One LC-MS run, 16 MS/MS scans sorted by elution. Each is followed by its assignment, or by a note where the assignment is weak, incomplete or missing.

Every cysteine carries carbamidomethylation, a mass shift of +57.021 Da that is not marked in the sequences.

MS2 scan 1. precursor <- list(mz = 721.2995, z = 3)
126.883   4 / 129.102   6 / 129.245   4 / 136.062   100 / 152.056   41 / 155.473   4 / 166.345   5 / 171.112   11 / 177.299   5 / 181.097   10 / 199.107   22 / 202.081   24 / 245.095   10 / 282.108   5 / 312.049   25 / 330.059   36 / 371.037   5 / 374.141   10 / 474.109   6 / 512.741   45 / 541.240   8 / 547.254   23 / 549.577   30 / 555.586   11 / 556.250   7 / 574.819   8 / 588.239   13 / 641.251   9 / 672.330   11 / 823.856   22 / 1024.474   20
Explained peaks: y(9) = 1024.474; y(9)++ = 512.741; b(2) +SN = 202.081; y(1)-H2O = 129.102; y(10)-H3PO4++ = 547.254; b(3)-NH3 = 282.108; internal PM[Oxidation]E = 374.141
Sequence: SNPTPM[Oxidation]EPTS[Phospho]PGEHQQNSK 0.55; else SNPT[Phospho]PM[Oxidation]EPTSPGEHQQNSK 0.05
The doubt is over which residue is modified.

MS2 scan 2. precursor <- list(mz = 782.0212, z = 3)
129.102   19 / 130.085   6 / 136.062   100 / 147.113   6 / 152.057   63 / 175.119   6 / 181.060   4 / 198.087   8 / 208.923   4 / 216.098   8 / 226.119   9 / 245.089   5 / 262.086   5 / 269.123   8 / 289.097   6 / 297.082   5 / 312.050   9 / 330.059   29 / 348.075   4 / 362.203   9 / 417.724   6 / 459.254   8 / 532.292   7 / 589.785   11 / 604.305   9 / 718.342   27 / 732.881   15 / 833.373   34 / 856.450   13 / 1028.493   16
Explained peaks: y(1) +K = 147.113; y(3) +SQ = 362.203; y(5) +NQ = 604.305; y(6) +N = 718.342; y(7) +D = 833.373; b(4) = 459.254; y(1)-H2O = 129.102; y(1)-NH3 = 130.085; b(2)-H2O = 226.119
Sequence: DKKSPLIES[Phospho]TANM[Oxidation]DNNQSQK 0.40; else DKKS[Phospho]PLIESTANM[Oxidation]DNNQSQK 0.25; else DKKSPLIEST[Phospho]ANM[Oxidation]DNNQSQK 0.25
The doubt is over which residue is modified.

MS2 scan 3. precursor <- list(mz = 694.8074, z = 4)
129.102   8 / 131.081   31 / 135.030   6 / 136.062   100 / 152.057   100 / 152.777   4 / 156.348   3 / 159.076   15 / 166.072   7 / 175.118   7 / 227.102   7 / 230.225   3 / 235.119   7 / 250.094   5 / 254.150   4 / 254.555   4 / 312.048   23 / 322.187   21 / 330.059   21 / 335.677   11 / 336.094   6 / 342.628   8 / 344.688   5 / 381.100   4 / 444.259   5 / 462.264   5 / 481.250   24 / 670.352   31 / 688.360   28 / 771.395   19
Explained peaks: y(1) +R = 175.118; y(4) +SLS = 462.264; y(6) +PE = 688.360; y(6)++ = 344.688; b(2) +SA = 159.076; y(4)-H2O = 444.259; y(6)-H2O = 670.352; y(6)-H2O++ = 335.677; y(7)-H3PO4 = 771.395; a(2) = 131.081; internal PAS[Phospho] = 336.094
Sequence: SAPAS[Phospho]PNHAGVLSAHSSGAQT[Phospho]PESLSR 0.35; else SAPASPNHAGVLS[Phospho]AHSSGAQT[Phospho]PESLSR 0.05
The doubt is over which residue is modified.

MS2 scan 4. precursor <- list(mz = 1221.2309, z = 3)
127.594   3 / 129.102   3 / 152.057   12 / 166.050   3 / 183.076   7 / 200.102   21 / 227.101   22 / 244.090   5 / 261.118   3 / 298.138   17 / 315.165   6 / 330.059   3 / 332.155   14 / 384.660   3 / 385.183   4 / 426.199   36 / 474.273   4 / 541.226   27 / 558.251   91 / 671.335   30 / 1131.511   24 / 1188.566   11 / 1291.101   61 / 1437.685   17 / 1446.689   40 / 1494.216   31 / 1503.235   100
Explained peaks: y(2) +QN = 261.118; y(3) +A = 332.155; y(5) +PE = 558.251; y(6) +L = 671.335; b(2) +AQ = 200.102; b(4) +QG = 385.183; b(21)++ = 1188.566; y(2)-NH3 = 244.090; y(5)-NH3 = 541.226; y(10)-H2O = 1131.511; b(2)-NH3 = 183.076; internal PEA = 298.138; internal PEAQ = 426.199
Sequence: AQQGPSAQGKPTYFREEEEEIHS[Phospho]PTLLPEAQN 0.50; else AQQGPSAQGKPTYFREEEEEIHSPT[Phospho]LLPEAQN 0.05
The doubt is over which residue is modified.

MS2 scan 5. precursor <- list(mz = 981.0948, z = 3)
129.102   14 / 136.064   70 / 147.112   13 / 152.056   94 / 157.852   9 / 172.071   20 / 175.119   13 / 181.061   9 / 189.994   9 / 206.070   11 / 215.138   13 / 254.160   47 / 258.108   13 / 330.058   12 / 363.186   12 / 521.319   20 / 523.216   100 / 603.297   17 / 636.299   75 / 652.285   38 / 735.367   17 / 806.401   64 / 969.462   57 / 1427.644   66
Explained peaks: y(1) +K = 147.112; y(3) +SE = 363.186; y(4) +C = 523.216; y(5) +I = 636.299; y(6) +V = 735.367; y(7) +A = 806.401; y(8) +Y = 969.462; y(12) = 1427.644; b(2) +RP = 254.160; y(1)-H2O = 129.102; b(5)-H3PO4 = 521.319; b(12)-H3PO4++ = 652.285; internal QE = 258.108
Sequence: RPVS[Phospho]VS[Phospho]PSSSQEISENQYAVICSEK 0.50; else RPVS[Phospho]VSPS[Phospho]SSQEISENQYAVICSEK 0.05; else RPVS[Phospho]VSPSSS[Phospho]QEISENQYAVICSEK 0.05; else RPVS[Phospho]VSPSS[Phospho]SQEISENQYAVICSEK 0.05
The doubt is over which residue is modified.

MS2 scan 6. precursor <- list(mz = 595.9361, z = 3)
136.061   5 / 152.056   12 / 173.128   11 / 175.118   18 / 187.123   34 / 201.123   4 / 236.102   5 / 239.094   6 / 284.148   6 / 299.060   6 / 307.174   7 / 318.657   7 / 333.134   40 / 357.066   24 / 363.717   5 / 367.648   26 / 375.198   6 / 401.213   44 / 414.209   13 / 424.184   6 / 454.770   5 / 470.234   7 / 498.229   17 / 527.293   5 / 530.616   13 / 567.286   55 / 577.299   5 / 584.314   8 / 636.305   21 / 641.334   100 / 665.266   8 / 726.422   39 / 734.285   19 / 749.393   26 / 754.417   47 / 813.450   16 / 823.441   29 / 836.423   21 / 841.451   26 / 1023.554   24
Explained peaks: y(1) +R = 175.118; y(3) +PE = 401.213; y(5) +PS[Phospho] = 665.266; y(5)++ = 333.134; b(4) = 414.209; b(5) +I = 527.293; b(6) +G = 584.314; b(7) +G = 641.334; b(8) +L = 754.417; b(9) +S = 841.451; y(4)-H3PO4 = 470.234; y(6)-H3PO4 = 734.285; y(6)-H3PO4++ = 367.648; y(7)-H3PO4++ = 424.184; b(6)-NH3 = 567.286; b(6)-NH3++ = 284.148; b(9)-H2O = 823.441; b(11)-H3PO4 = 1023.554; a(8) = 726.422; a(9) = 813.450; internal LS-CO = 173.128; internal LS = 201.123
Sequence: ARGEIGGLSLS[Phospho]PS[Phospho]PER 0.99
Precursor mass error: +0.3 ppm

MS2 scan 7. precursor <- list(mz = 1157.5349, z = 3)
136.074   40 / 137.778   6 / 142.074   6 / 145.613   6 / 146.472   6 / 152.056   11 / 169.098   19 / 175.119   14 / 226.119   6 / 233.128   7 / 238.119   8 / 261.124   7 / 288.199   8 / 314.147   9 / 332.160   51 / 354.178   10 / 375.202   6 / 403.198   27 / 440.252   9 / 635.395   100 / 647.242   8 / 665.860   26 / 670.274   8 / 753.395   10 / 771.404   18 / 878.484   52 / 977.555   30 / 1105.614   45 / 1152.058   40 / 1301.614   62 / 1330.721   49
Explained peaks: y(1) +R = 175.119; y(2) +L = 288.199; y(5) +PHL = 635.395; y(7) +NE = 878.484; y(8) +V = 977.555; y(9) +Q = 1105.614; y(11) +PQ = 1330.721; y(11)++ = 665.860; b(2) +AP = 169.098; b(3) +Y = 332.160; b(4) +A = 403.198; b(8) = 771.404; y(21)-H3PO4++ = 1152.058; y(24)-H3PO4++ = 1301.614; b(3)-H2O = 314.147; b(8)-H2O = 753.395; a(4) = 375.202; internal PQ = 226.119; internal PY-CO = 233.128; internal PY = 261.124; internal PQQ = 354.178; immonium Y = 136.074
Sequence: APYAPGTLPDSPPDSGSEAYS[Phospho]PQQVNEPHLLR 0.65; else APYAPGTLPDSPPDSGS[Phospho]EAYSPQQVNEPHLLR 0.10; else APYAPGTLPDSPPDS[Phospho]GSEAYSPQQVNEPHLLR 0.10
The doubt is over which residue is modified.

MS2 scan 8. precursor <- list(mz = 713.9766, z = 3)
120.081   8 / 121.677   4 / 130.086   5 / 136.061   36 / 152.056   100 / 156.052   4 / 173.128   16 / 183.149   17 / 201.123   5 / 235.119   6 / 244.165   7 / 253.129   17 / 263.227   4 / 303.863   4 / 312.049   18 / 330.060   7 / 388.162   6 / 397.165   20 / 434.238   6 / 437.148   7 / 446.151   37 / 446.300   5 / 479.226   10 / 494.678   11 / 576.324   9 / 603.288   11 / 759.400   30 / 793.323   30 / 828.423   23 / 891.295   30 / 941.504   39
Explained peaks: y(3) +TWK = 434.238; y(6) +PVE = 759.400; b(7) = 891.295; b(7)++ = 446.151; b(8)++ +P = 494.678; y(1)-NH3 = 130.086; y(7)-H3PO4 = 828.423; y(8)-H3PO4 = 941.504; y(10)-H3PO4++ = 576.324; b(7)-H3PO4 = 793.323; b(7)-H3PO4++ = 397.165; b(7)-H2O++ = 437.148
Sequence: HRGS[Phospho]EEDPLLS[Phospho]PVETWK 0.90
Precursor mass error: +0.2 ppm

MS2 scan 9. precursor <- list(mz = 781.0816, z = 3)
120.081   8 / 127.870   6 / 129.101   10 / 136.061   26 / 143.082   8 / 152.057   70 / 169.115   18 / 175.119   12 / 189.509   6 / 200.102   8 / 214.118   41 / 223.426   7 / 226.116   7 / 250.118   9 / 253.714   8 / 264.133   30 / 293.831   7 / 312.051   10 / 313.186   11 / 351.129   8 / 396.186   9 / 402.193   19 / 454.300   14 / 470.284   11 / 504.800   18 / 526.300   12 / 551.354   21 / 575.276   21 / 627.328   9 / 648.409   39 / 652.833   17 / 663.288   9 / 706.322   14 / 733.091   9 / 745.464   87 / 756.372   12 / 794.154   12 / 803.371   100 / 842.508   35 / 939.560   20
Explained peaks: y(4) = 454.300; y(5) +P = 551.354; y(6) +P = 648.409; y(7) +P = 745.464; y(8) +P = 842.508; y(9) +P = 939.560; y(9)++ = 470.284; y(12)++ +PTS[Phospho] = 652.833; b(2) +AA = 143.082; b(3) +A = 214.118; b(6) +LQA = 526.300; y(1)-H2O = 129.101; y(10)-H3PO4++ = 504.800; internal QA = 200.102; internal ALQ = 313.186
Sequence: AAALQALQAQAPTS[Phospho]PPPPPPPLK 0.90; else AAALQALQAQAPT[Phospho]SPPPPPPPLK 0.05
The doubt is over which residue is modified.
Precursor mass error: -0.6 ppm

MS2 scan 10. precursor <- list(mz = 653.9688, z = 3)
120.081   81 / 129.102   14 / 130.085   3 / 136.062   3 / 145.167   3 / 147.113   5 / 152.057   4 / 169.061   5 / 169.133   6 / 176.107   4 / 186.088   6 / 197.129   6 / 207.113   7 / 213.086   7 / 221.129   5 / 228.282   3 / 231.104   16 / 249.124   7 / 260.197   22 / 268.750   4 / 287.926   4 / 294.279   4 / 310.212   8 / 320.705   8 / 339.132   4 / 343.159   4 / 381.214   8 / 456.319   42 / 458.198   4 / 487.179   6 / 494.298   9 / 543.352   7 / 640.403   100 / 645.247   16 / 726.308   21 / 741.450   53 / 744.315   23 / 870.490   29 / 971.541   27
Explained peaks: y(1) +K = 147.113; y(2) +L = 260.197; y(4) +PV = 456.319; y(5) +S = 543.352; y(6) +P = 640.403; y(6)++ = 320.705; y(7) +T = 741.450; y(8) +E = 870.490; y(9) +T = 971.541; b(2) +AN = 186.088; y(1)-H2O = 129.102; y(1)-NH3 = 130.085; b(2)-NH3 = 169.061; b(7)-H3PO4 = 645.247; b(8)-H3PO4 = 744.315; internal PV-CO = 169.133; internal PV = 197.129; internal FT-CO = 221.129; internal FT = 249.124; internal PVL = 310.212; internal PSPV = 381.214; internal PSPVL = 494.298; immonium F = 120.081
Sequence: ANSTSDS[Phospho]VFTETPSPVLK 0.30; else ANS[Phospho]TSDSVFTETPSPVLK 0.30; else ANSTS[Phospho]DSVFTETPSPVLK 0.20; else ANST[Phospho]SDSVFTETPSPVLK 0.15
The doubt is over which residue is modified.

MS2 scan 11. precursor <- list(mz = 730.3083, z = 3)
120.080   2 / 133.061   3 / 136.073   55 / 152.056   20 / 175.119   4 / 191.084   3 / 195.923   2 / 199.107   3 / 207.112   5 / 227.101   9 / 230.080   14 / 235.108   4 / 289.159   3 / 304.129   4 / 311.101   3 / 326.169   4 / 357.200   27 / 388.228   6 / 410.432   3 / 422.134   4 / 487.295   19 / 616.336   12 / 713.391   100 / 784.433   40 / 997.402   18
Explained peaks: y(1) +R = 175.119; y(2) +N = 289.159; y(3) +V = 388.228; y(4) +V = 487.295; y(5) +E = 616.336; y(6) +P = 713.391; y(6)++ = 357.200; y(7) +A = 784.433; b(2) +AY = 235.108; b(3)-H3PO4 = 304.129; b(9)-H3PO4 = 997.402; a(2) = 207.112; internal PE-CO = 199.107; internal PE = 227.101; internal PEV = 326.169; immonium F = 120.080; immonium Y = 136.073
Sequence: AYS[Phospho]FCGTVEYM[Oxidation]APEVVNR 0.65; else AYSFCGT[Phospho]VEYM[Oxidation]APEVVNR 0.30
The doubt is over which residue is modified.

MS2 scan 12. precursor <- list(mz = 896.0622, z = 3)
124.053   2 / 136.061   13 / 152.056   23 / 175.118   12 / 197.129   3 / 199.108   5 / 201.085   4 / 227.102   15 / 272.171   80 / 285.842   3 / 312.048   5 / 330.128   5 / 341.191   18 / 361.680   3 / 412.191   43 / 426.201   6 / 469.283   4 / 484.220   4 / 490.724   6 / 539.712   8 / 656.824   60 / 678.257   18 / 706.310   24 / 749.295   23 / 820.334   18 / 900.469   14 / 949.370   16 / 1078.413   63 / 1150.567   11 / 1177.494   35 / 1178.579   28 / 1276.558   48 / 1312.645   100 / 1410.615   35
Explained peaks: y(1) +R = 175.118; y(2) +P = 272.171; y(11) = 1410.615; b(6) = 678.257; b(7) +A = 749.295; b(8) +A = 820.334; b(9) +E = 949.370; b(10) +E = 1078.413; b(10)++ = 539.712; b(11) +V = 1177.494; b(12) +V = 1276.558; y(3)-H3PO4 = 341.191; y(4)-H3PO4 = 469.283; y(8)-H3PO4 = 900.469; y(11)-H3PO4 = 1312.645; y(11)-H3PO4++ = 656.824; b(4)-H3PO4 = 412.191; b(8)-H3PO4++ = 361.680; b(9)-H3PO4++ = 426.201; b(10)-H3PO4++ = 490.724; b(12)-H3PO4 = 1178.579; internal VP = 197.129; internal PE-CO = 199.108; internal AE = 201.085; internal PE = 227.102; internal AEE = 330.128; internal PEWA = 484.220
Sequence: DRAS[Phospho]PAAAEEVVPEWASCLKS[Phospho]PR 0.99
Precursor mass error: -0.4 ppm

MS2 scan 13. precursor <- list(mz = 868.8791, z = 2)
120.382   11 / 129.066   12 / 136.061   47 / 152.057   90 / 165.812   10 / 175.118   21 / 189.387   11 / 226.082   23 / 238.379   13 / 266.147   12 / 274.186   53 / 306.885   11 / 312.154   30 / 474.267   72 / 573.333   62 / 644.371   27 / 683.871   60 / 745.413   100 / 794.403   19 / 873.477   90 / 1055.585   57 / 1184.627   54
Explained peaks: y(1) +R = 175.118; y(2) +V = 274.186; y(4) +AE = 474.267; y(5) +V = 573.333; y(6) +A = 644.371; y(7) +T = 745.413; y(8) +Q = 873.477; y(10)-H3PO4 = 1055.585; y(11)-H3PO4 = 1184.627
Sequence: SS[Phospho]SLES[Phospho]LQTAVAEVR 0.45; else S[Phospho]SSLES[Phospho]LQTAVAEVR 0.30; else SSS[Phospho]LES[Phospho]LQTAVAEVR 0.25
The doubt is over which residue is modified.

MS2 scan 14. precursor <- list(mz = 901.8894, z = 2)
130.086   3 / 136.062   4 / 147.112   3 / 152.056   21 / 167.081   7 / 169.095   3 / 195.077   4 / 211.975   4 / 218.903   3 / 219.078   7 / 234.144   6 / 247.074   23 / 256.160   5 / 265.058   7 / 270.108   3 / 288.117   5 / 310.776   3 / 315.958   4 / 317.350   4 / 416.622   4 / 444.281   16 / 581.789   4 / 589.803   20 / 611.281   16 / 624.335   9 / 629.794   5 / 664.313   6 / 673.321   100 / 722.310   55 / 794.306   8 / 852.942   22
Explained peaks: y(1) +K = 147.112; y(2) +S = 234.144; y(4) +PL = 444.281; y(5) +S[Phospho] = 611.281; y(12)++ = 722.310; b(2) +DM = 247.074; y(1)-NH3 = 130.086; y(12)-H3PO4++ = 673.321; a(2) = 219.078; internal PS[Phospho] = 265.058
Sequence: DMLPS[Phospho]PEQTLS[Phospho]PLSK 0.85
Precursor mass error: +1.8 ppm

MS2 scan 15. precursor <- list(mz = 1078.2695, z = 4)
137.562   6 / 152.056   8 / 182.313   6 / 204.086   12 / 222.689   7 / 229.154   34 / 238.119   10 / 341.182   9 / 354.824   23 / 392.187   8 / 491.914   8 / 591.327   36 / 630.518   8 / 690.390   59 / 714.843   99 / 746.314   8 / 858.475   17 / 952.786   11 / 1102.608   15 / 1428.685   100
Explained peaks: y(12) = 1428.685; y(12)++ = 714.843; y(26)+++ = 952.786; b(3) +[Acetyl]-AQV = 341.182; b(5) +LH = 591.327; b(6) +V = 690.390; b(8) +PA = 858.475; b(10) +PF = 1102.608
Sequence: [Acetyl]-AQVLHVPAPFPGTPGPAS[Phospho]PPAFPAKDPDPPYSVETPYGYR 0.40; else [Acetyl]-AQVLHVPAPFPGT[Phospho]PGPASPPAFPAKDPDPPYSVETPYGYR 0.20
The doubt is over which residue is modified.

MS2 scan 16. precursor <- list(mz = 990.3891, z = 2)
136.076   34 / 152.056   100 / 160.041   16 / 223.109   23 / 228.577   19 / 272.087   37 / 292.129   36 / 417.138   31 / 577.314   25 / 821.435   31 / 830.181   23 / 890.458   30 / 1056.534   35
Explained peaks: y(5) = 577.314; y(7) +PF = 821.435; y(8)-H3PO4 = 890.458; b(3)-H2O = 272.087; immonium Y = 136.076
Sequence: SSDYQFPS[Phospho]S[Phospho]PFTDTLK 0.20; else S[Phospho]SDYQFPSS[Phospho]PFTDTLK 0.20; else SS[Phospho]DYQFPSS[Phospho]PFTDTLK 0.10; else SSDY[Phospho]QFPSS[Phospho]PFTDTLK 0.05
The doubt is over which residue is modified.

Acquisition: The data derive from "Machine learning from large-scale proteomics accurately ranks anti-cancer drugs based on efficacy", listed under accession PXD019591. The sample was obtained from Homo sapiens. Conditions of this sample: material: cancer cell line. Protein cleavage by trypsin. The data come from Q Exactive Plus.